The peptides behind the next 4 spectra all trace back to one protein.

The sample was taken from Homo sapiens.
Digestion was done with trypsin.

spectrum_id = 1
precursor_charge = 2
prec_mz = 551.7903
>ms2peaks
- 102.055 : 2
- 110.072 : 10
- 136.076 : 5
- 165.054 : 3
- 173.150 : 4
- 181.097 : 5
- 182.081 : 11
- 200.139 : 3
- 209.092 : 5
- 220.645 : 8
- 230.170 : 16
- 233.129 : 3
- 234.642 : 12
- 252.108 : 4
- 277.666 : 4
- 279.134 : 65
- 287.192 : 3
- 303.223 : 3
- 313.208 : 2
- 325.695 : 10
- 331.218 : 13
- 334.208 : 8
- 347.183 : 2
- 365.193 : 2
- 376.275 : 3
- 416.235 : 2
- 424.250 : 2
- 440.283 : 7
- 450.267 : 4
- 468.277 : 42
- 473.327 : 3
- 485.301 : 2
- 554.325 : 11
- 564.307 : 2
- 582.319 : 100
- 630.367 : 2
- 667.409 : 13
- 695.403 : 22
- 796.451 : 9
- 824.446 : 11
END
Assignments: [(102.055, "immonium E"), (110.072, "immonium H"), (136.076, "immonium Y"), (182.081, "y1+"), (230.170, "cleaved tag"), (252.108, "int. HN"), (279.134, "y2+"), (303.223, "a1+"), (331.218, "b1+"), (365.193, "int. HNL"), (440.283, "a2+"), (450.267, "b2-H2O+"), (468.277, "b2+"), (554.325, "a3+"), (564.307, "b3-H2O+"), (582.319, "b3+"), (667.409, "a4+"), (695.403, "b4+"), (796.451, "a5+"), (824.446, "b5+")]
Candidates, best first:
1) [TMT6plex]-THNLEPY, probability 0.98

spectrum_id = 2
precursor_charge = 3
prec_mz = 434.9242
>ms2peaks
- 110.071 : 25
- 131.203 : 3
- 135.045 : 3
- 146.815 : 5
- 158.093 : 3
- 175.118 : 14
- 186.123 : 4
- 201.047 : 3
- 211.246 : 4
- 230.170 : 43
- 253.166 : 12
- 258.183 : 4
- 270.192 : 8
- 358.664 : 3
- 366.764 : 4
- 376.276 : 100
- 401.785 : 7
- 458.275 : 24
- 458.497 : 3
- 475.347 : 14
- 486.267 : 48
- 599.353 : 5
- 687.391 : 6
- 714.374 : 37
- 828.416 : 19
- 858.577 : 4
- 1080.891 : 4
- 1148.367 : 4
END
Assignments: [(230.170, "cleaved tag"), (253.166, "b2-NH3+"), (270.192, "b2+"), (376.276, "y1+"), (458.275, "a4+"), (475.347, "y2+"), (486.267, "b4+"), (599.353, "b5+"), (687.391, "y4-NH3+"), (714.374, "b6+"), (828.416, "b7+")]
Candidates, best first:
1) LRSEIDNVK[TMT6plex], probability 0.99

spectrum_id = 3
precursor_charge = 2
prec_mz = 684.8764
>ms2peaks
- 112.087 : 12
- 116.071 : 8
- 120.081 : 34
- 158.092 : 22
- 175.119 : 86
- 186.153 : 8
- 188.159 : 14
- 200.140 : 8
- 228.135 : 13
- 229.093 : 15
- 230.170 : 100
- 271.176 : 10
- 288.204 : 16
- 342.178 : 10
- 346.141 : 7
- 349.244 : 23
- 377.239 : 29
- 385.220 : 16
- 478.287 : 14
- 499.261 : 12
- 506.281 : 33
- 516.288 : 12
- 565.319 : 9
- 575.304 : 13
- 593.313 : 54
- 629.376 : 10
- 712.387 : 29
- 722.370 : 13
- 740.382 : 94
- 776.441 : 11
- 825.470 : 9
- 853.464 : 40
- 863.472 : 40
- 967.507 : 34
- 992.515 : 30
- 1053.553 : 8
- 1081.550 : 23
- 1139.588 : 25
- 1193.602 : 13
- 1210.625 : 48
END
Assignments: [(112.087, "immonium R-NH3"), (120.081, "immonium F"), (158.092, "y1-NH3+"), (175.119, "y1+"), (200.140, "int. IN-CO"), (228.135, "int. IN"), (229.093, "int. NN"), (230.170, "cleaved tag"), (271.176, "y2-NH3+"), (288.204, "y2+"), (342.178, "int. INN"), (349.244, "a1+"), (377.239, "b1+"), (385.220, "y3-NH3+"), (478.287, "a2+"), (499.261, "y4-NH3+"), (506.281, "b2+"), (516.288, "y4+"), (565.319, "a3+"), (575.304, "b3-H2O+"), (593.313, "b3+"), (629.376, "y5+"), (712.387, "a4+"), (722.370, "b4-H2O+"), (740.382, "b4+"), (776.441, "y6+"), (825.470, "a5+"), (853.464, "b5+"), (863.472, "y7+"), (967.507, "b6+"), (992.515, "y8+"), (1053.553, "a7+"), (1081.550, "b7+")]
Candidates, best first:
1) [TMT6plex]-FESFINNLR, probability 0.99

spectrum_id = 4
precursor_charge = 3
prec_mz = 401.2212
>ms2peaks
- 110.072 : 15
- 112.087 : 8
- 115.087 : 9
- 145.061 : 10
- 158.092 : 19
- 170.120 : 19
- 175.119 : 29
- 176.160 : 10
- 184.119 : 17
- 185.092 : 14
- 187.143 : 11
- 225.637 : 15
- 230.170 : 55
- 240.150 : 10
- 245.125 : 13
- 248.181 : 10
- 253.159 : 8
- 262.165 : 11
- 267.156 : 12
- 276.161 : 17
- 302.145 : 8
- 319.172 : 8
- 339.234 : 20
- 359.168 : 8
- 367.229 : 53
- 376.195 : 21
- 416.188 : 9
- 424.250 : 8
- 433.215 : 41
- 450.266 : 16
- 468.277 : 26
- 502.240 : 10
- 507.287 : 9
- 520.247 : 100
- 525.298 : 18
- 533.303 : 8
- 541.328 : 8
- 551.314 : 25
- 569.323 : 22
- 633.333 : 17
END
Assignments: [(110.072, "immonium H"), (112.087, "immonium R-NH3"), (145.061, "int. SG"), (158.092, "y1-NH3+"), (175.119, "y1+"), (184.119, "b1++"), (225.637, "b2-H2O++"), (230.170, "cleaved tag"), (245.125, "y2-NH3+"), (276.161, "b3-H2O++"), (302.145, "y3-NH3+"), (319.172, "y3+"), (339.234, "a1+"), (359.168, "y4-NH3+"), (367.229, "b1+"), (376.195, "y4+"), (416.188, "y5-NH3+"), (433.215, "y5+"), (450.266, "b2-H2O+"), (468.277, "b2+"), (502.240, "y6-H2O+"), (520.247, "y6+"), (541.328, "a3+"), (551.314, "b3-H2O+"), (569.323, "b3+"), (633.333, "y7+")]
Candidates, best first:
1) [TMT6plex]-HTTISGGGSR, probability 0.99

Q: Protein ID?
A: Keratin, type II cytoskeletal 1 (KRT1, P04264).

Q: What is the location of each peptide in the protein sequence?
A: THNLEPY (224-230), FESFINNLR (231-239), LRSEIDNVK (408-416), HTTISGGGSR (509-518).

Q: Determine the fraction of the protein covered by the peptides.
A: Together they cover 35 out of 644 residues (5%).